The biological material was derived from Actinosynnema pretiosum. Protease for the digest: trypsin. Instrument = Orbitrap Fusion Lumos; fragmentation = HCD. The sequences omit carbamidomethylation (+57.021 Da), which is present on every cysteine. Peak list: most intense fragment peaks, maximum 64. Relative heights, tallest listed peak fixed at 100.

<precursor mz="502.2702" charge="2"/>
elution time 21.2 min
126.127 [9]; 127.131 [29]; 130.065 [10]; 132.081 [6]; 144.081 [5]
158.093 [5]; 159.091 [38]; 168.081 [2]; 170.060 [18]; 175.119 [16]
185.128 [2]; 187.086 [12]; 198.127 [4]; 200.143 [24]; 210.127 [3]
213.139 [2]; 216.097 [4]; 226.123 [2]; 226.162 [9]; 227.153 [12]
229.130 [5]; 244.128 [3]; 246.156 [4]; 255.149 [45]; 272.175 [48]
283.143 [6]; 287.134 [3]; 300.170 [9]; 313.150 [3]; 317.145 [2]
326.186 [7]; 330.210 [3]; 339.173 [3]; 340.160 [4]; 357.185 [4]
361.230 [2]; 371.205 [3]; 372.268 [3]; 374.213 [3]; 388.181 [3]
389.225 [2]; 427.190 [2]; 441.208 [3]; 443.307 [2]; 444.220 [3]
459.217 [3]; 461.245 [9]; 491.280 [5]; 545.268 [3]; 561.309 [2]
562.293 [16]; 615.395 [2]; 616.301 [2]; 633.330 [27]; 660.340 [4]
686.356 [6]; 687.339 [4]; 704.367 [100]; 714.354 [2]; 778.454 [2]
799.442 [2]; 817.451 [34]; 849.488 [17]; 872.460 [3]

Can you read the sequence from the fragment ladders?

With a charge of 2+, the precursor at m/z 502.2702 amounts to 1002.526 Da as a neutral molecule.

The y ladder begins at 19.018 (water plus a proton) and is read from the C-terminus:
y1 175.119: +156.101 = R
y2 246.156: +71.037 = A
y3 374.213: +128.057 = Q
y4 461.245: +87.032 = S
y5 562.293: +101.048 = T
y6 633.330: +71.037 = A
y7 704.367: +71.037 = A
y8 817.451: +113.084 = L/I
Between the last y ion and the whole peptide (MH+): 186.08 = W

In the b series, reading runs from the N-terminus and begins at a proton (1.007):
b2 300.170: +299.163 = perhaps L/I + W (order unknown)
b3 371.205: +71.035 = A

The sequence assigned to this spectrum is WLAATSQAR, and its computed mass is 1002.525 Da. Note that the steps do not separate L from I.

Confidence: secure
Ion assignments: 704.367 [y7] | 272.175 [a2] | 159.091 [imm. W] | 817.451 [y8] | 633.330 [y6] | 562.293 [y5] | 175.119 [y1] | 461.245 [y4] | 300.170 [b2] | 686.356 [y7-18] | 229.130 [y2-17] | 158.093 [y1-17] | 687.339 [y7-17] | 357.185 [y3-17] | 246.156 [y2] | 216.097 [internal SQ] | 444.220 [y4-17] | 371.205 [b3] | 244.128 [internal AAT] | 374.213 [y3] | 287.134 [internal SQA] | 388.181 [internal ATSQ] | 545.268 [y5-17] | 799.442 [y8-18] | 317.145 [internal TSQ] | 185.128 [internal LA] | 616.301 [y6-17]